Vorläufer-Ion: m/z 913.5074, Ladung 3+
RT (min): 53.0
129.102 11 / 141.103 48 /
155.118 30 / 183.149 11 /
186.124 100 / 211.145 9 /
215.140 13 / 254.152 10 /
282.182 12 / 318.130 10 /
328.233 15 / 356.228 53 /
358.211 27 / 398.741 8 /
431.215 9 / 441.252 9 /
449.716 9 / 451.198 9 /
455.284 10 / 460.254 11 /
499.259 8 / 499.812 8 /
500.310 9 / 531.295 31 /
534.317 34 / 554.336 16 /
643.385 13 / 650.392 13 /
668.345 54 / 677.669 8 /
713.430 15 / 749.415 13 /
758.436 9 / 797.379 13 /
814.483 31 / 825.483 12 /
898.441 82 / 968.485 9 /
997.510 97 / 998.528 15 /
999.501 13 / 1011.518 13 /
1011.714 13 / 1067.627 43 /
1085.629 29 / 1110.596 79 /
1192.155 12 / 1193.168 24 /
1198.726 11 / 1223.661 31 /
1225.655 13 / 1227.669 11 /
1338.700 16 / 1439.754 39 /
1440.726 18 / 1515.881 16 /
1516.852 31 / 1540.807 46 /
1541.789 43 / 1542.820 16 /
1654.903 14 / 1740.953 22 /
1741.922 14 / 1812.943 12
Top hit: [+57.0215]-KVAPLFTLASITTDIIVTEHANQAK - 80%; K[+57.0215]VAPLFTLASITTDIIVTEHANQAK - 5%
The doubt is over which residue is modified.
From protein: Ceramide kinase (CERK, Q8TCT0)
Protein positions: 153-177
Organism: Homo sapiens
Measured neutral mass: 2737.500 Da
Labelled peaks (top candidate): 129.102 (y1-H2O), 183.149 (PL-CO internal), 186.124 (b1), 211.145 (PL internal), 215.140 (TL internal), 282.182 (APL internal), 318.130 (TTD internal), 328.233 (a3), 356.228 (b3), 358.211 (PLF internal), 398.741 (b7-H2O++), 431.215 (ITTD internal), 449.716 (y8++), 455.284 (b8-H2O++), 460.254 (y4), 499.259 (y9++), 499.812 (b9++), 500.310 (b9++ M+1), 531.295 (y5), 534.317 (b10-H2O++), 643.385 (PLFTLA internal), 650.392 (b12++), 668.345 (y6), 713.430 (b6), 749.415 (b14-H2O++), 758.436 (b14++), 797.379 (y7), 814.483 (b7), 898.441 (y8), 997.510 (y9), 1067.627 (b10-H2O), 1085.629 (b10), 1110.596 (y10), 1192.155 (y22++), 1198.726 (b11), 1223.661 (y11), 1227.669 (y23++), 1338.700 (y12), 1439.754 (y13), 1540.807 (y14)

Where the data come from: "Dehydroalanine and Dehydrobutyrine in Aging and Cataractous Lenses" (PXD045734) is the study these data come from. The sample comes from Homo sapiens. The study quantifies dehydroalanine and dehydrobutyrine modifications on human lens proteins as a function of donor age and age-related nuclear cataract. Lenses from donors of different age groups, with or without cataract, were dissected into regions and fractionated by solubility before label-free proteomics. Sample conditions: material: lens fiber cells; extract: urea-insoluble fraction. Proteins were subjected to digestion with trypsin. Spectra were recorded on Q Exactive using HCD fragmentation.